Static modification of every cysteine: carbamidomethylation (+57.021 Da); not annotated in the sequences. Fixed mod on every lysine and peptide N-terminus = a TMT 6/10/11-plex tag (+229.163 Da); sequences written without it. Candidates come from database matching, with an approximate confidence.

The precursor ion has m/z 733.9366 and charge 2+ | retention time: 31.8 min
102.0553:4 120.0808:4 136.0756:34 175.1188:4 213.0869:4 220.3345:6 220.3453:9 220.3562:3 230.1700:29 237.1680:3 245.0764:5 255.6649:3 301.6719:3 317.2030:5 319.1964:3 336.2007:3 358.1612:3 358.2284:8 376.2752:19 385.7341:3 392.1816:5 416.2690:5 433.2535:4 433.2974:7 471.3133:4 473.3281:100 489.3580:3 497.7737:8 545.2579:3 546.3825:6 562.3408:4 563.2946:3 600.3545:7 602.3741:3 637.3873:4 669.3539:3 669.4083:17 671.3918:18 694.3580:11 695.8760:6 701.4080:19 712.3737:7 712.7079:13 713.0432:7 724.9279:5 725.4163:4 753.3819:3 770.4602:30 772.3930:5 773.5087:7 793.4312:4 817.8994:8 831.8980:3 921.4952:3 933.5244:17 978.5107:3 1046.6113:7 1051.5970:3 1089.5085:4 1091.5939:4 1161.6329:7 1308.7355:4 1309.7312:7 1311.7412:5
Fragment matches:
y1: 376.28
y2: 489.36
y3: 546.38
y5: 773.51
y7: 1051.60
b1: 317.20
b2: 416.27
b4: 694.36
b5: 793.43
b6: 921.50
b7: 978.51
b8: 1091.59
prec-H2O^2+: 724.93
prec-NH3^2+: 725.42
Y immonium: 136.08
tag ion: 230.17
Potential peptides:
1. SVYDVQGIK (prob. 0.99)
Elemental formula: C61[13C]8H113N13[15N]2O19
Calculated mass: 1465.8546 Da
Precursor error: +2.7 ppm
Explained intensity: 26%
Bonds covered: 7 of 8
From protein: Efflux RND transporter periplasmic adaptor subunit (DQK91_15645, A0A6P1ZHR5)
Residues: 322-330
Observed mass: 1465.859 Da

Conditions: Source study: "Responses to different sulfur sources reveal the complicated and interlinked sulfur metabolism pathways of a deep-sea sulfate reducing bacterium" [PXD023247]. The sample was sourced from Oceanidesulfovibrio marinus. The sample: run type: fraction series; strain: CS1; material: cells. Digest: trypsin. The peptide ions were fragmented by HCD; the mass spectrometer was Q Exactive Plus.